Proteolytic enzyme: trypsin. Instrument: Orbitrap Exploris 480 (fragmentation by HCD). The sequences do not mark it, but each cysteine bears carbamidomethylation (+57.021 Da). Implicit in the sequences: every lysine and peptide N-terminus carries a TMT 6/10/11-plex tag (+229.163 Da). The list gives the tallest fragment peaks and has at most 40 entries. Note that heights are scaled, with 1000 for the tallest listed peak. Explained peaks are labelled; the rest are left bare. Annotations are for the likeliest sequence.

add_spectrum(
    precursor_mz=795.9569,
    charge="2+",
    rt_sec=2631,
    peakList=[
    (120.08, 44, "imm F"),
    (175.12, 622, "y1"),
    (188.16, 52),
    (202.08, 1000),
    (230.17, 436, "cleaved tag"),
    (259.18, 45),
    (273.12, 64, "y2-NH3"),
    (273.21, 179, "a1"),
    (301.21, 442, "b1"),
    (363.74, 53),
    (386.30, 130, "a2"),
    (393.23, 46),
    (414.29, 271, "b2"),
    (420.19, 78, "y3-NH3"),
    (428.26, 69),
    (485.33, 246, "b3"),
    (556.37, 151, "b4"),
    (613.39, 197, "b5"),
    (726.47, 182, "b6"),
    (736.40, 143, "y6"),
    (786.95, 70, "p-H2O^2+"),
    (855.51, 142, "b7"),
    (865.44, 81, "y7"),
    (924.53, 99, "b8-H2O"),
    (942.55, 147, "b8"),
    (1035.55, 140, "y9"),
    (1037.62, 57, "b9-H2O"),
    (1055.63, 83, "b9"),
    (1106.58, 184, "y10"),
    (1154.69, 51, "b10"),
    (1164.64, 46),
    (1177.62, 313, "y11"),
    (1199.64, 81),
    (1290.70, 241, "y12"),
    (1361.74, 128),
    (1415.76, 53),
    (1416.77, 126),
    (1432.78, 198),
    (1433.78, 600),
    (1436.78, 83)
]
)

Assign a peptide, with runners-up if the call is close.
AIAAGIESIVFDR, probability 99%

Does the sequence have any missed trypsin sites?
None.

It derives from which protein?
Large ribosomal subunit protein uL18 (rplR, A0AAD1DW15, Chryseobacterium indologenes), residues 82 to 94.